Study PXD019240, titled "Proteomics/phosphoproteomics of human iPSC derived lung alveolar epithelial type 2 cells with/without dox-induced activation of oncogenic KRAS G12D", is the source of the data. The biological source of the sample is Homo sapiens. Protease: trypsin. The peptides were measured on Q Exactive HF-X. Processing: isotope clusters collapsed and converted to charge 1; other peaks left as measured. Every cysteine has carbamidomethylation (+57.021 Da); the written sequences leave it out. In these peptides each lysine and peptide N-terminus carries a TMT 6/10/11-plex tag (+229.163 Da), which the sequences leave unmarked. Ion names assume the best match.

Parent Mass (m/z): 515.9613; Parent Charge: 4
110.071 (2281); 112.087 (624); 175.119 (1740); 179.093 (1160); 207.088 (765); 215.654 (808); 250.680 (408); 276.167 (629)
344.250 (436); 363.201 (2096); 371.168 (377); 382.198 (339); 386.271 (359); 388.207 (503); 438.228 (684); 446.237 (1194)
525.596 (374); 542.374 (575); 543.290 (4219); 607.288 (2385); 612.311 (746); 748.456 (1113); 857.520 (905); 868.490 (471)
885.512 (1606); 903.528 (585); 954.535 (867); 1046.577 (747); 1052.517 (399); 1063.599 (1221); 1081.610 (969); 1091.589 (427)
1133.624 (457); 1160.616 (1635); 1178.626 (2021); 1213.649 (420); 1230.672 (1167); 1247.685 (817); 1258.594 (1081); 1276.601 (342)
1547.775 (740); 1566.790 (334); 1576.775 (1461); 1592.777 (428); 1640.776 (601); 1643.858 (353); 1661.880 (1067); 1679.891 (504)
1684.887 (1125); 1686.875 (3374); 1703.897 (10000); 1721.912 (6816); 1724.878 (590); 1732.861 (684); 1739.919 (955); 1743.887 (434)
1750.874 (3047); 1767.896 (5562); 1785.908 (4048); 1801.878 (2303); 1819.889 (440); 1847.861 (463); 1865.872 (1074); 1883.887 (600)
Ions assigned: 175.119 -> y1, 276.167 -> y2, 363.201 -> y3, 607.288 -> y5, 386.271 -> b1, 542.374 -> b2, 446.237 -> y4-CH4SO, 543.290 -> y5-CH4SO, 748.456 -> b4-H3PO4, 885.512 -> b5-H3PO4, 1052.517 -> b6-H3PO4, 110.071 -> Imm-H, 112.087 -> Imm-R-NH3
Ranked matches:
* RRHS[+79.9663]HS[+79.9663]HS[+79.9663]PM[+15.9949]STR (prob. 0.95)
Modifications: phosphorylation on S4, phosphorylation on S6, phosphorylation on S8 and oxidation on M10 | Formula: C70[13C]4H125N29[15N]O31P3S | Theoretical neutral mass: 2059.8165 Da | Precursor mass error: -0.2 ppm | Bond coverage: 6 of 12 | Protein: Transformer-2 protein homolog beta (TRA2B, P62995) | Protein positions: 92-104 | Neutral mass: 2059.816 Da | Residues the ladder does not order: H3-S8, P9-M10